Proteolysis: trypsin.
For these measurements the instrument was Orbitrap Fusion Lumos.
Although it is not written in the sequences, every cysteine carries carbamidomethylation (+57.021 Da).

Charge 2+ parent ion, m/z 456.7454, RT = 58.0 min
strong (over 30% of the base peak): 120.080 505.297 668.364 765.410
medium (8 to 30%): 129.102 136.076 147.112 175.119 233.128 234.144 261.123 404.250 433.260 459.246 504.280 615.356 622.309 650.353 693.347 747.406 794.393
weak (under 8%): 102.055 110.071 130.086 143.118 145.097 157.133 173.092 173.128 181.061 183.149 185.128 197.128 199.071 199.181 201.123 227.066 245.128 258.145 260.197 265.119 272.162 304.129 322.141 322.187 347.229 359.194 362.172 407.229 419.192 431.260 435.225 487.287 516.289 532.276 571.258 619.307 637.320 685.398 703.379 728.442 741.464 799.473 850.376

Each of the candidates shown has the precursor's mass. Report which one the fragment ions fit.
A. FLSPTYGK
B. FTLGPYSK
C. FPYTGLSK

C
In terms of matched b and y ions, the counts are 2 for A, 4 for B and 8 for C.

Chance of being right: 0.99
Matched peaks: y1 +K 147.11 | y2 +S 234.14 | y3 +L 347.23 | y4 +G 404.25 | y5 +T 505.30 | y6 +Y 668.36 | y7 +P 765.41 | b2 +FP 245.13 | y1-H2O 129.10 | y1-NH3 130.09 | y5-H2O 487.29 | y6-H2O 650.35 | y7-H2O 747.41 | LS-CO internal 173.13 | LS internal 201.12 | PY-CO internal 233.13 | GLS internal 258.15 | PY internal 261.12 | YT internal 265.12 | TGL internal 272.16 | YTG-H2O internal 304.13 | YTG internal 322.14 | TGLS internal 359.19 | PYT internal 362.17 | PYTG internal 419.19 | YTGL internal 435.23 | PYTGL internal 532.28 | PYTGLS internal 619.31 | imm(F) 120.08 | imm(Y) 136.08